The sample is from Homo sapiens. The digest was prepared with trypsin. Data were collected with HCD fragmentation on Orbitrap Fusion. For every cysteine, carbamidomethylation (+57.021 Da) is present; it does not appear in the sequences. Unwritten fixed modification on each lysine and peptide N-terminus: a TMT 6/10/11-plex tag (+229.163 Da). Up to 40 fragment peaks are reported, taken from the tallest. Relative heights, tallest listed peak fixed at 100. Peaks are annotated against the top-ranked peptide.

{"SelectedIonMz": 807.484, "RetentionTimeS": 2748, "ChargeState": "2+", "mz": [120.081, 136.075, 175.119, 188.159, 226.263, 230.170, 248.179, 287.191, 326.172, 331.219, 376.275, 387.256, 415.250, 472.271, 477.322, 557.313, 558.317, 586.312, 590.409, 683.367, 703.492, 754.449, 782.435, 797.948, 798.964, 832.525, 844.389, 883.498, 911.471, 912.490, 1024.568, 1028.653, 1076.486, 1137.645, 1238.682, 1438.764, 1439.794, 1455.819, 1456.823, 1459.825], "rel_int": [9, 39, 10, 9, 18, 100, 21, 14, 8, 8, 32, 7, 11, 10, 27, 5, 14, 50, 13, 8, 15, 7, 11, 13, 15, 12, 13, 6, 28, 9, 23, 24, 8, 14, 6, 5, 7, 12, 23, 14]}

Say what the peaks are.
230.170 tag ion, 586.312 b4, 376.275 y1, 911.471 b7, 477.322 y2, 1028.653 y7, 1024.568 b8, 703.492 y4, 798.964 p-17^2, 558.317 a4, 1137.645 b9, 287.191 b1, 590.409 y3, 832.525 y5, 415.250 b2, 782.435 b6, 472.271 b3, 683.367 b5, 326.172 int PVE, 387.256 a2, 1238.682 b10

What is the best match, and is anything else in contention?
GQGNPVELITK, secure

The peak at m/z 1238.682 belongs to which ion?
Ion: b10. m/z: 1238.682. Corresponds to the first 10 residues (GQGNPVELIT), charge 1+.